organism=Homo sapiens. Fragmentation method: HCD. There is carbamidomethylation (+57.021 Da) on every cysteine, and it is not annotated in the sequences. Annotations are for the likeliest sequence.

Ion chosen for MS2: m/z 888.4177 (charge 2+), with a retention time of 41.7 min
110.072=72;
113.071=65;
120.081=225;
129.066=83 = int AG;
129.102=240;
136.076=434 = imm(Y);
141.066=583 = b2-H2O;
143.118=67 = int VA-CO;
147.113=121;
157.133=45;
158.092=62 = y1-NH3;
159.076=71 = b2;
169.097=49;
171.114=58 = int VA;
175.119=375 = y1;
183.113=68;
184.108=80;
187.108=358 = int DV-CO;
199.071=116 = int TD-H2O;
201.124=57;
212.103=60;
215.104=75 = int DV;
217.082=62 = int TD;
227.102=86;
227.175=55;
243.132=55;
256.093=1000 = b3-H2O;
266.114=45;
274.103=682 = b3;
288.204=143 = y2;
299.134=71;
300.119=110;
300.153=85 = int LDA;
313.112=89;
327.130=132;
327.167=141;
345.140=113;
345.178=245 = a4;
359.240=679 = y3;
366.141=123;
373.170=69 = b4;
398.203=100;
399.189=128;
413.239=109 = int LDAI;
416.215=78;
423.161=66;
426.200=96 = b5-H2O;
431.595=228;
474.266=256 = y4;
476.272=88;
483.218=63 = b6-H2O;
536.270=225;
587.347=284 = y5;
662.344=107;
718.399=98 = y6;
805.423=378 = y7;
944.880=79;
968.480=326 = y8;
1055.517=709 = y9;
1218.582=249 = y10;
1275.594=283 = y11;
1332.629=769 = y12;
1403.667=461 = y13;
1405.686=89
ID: GTDVAGGYSYSMLDAIR, secure
PTMs: none | Formula: C76H118N20O27S | Intensity explained: 74% | Bond coverage: 15 of 16 | From protein: Guanine deaminase (GDA, Q9Y2T3) | Species: Homo sapiens